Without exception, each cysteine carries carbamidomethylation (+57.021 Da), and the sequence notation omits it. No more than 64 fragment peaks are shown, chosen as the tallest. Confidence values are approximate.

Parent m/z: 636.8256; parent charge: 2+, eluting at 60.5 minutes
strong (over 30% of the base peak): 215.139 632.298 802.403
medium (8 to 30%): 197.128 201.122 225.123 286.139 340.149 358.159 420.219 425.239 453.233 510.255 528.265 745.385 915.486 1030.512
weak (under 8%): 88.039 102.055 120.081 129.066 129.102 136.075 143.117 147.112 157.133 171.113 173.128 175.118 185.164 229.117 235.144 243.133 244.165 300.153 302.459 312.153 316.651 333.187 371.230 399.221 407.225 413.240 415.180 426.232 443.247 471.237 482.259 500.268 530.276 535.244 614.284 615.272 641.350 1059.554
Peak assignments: 175.118 (y1); 333.187 (y3); 420.219 (y4); 535.244 (y5); 632.298 (y6); 316.651 (y6²⁺); 745.385 (y7); 802.403 (y8); 915.486 (y9); 1030.512 (y10); 243.133 (b2); 358.159 (b3); 528.265 (b5); 641.350 (b6); 614.284 (y6-H2O); 615.272 (y6-NH3); 225.123 (b2-H2O); 340.149 (b3-H2O); 453.233 (b4-H2O); 510.255 (b5-H2O); 102.055 (a1); 215.139 (a2); 500.268 (a5); 143.117 (internal IG-CO); 171.113 (internal IG); 201.122 (internal ID-CO); 229.117 (internal ID); 286.139 (internal DIG); 399.221 (internal IDIG); 88.039 (imm D)
Proposed peptides: {"EIDIGIPDSTGR": "99%"}
PTMs: none
Chemical formula: C53H89N15O21
Explained intensity: 83%
Bond coverage: 9 of 11
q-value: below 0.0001
Protein: vesicle-fusing ATPase (A0A7M7G6V3)
Protein's organism: Nasonia vitripennis
Precursor neutral mass: 1271.637 Da
Stretches of unproven order: E1-I2, T10-G11

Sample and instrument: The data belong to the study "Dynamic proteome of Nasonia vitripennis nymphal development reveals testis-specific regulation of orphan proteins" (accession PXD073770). Taxonomy: Nasonia vitripennis. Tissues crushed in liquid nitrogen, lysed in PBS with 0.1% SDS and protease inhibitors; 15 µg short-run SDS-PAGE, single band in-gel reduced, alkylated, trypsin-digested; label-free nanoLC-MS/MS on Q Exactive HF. Proteolytic enzyme: trypsin. The experiment used Q Exactive HF as its mass spectrometer.